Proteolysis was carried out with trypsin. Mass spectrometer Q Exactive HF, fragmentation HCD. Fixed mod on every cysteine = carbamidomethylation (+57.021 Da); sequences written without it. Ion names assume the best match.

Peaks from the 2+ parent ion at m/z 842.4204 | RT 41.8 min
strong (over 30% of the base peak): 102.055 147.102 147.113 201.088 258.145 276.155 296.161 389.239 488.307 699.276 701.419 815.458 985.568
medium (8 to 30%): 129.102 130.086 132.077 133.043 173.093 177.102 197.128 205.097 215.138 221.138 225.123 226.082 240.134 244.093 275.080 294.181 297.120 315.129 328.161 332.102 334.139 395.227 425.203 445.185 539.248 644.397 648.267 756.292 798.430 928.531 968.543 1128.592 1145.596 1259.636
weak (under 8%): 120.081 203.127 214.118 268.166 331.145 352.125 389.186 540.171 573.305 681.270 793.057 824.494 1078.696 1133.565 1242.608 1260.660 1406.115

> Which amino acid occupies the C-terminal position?
Residue: lysine (K).

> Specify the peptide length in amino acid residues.
The peptide is 16 residues long.

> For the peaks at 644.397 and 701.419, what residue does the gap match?
The spacing of 57.022 matches glycine (G), whose residue mass is 57.021.

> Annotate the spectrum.
y(1)	147.113
y(2)	276.155
y(3)	389.239
y(4)	488.307
y(6)	644.397
y(7)	701.419
y(8)	815.458
y(10)	985.568
y(11)	1145.596
y(11)++	573.305
y(12)	1259.636
b(2)	225.123
b(3)	296.161
b(4)	425.203
b(5)	539.248
b(6)	699.276
b(7)	756.292
y(1)-H2O	129.102
y(1)-NH3	130.086
y(2)-H2O	258.145
y(8)-NH3	798.430
y(10)-NH3	968.543
y(12)-NH3	1242.608
b(6)-H2O	681.270
a(2)	197.128
a(3)	268.166
internal AE-CO	173.093
internal AE	201.088
internal GGV	214.118
internal EN-H2O	226.082
internal EN	244.093
internal NC	275.080
internal AEN-H2O	297.120
internal AEN	315.129
internal NGGV	328.161
internal CGL	331.145
internal NCG	332.102
internal NCGL	445.185
imm E	102.055
imm C(cam)	133.043

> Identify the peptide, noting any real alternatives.
(pyro)-QIAENCGLNGGVVLEK
Chance of being right: 99%

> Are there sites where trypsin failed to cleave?
No missed cleavages.